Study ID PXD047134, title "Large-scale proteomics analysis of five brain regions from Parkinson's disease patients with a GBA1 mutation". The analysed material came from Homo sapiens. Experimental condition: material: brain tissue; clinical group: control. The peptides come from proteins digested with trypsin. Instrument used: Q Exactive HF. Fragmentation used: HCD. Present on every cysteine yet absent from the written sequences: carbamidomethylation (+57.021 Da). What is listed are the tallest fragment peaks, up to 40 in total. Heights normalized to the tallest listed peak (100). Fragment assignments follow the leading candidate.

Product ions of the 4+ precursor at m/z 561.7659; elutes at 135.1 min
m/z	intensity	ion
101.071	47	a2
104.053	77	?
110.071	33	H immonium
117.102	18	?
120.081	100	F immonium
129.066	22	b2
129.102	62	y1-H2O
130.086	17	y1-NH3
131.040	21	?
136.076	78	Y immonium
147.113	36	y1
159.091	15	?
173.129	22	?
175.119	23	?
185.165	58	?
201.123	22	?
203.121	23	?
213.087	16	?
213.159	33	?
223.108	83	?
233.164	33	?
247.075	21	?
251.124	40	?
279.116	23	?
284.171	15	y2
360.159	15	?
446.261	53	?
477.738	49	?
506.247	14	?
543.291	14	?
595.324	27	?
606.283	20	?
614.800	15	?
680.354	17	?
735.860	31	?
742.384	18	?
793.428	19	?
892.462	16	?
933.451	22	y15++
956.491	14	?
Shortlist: {"GASYSDDIYKEDFNELLHK": "60%"}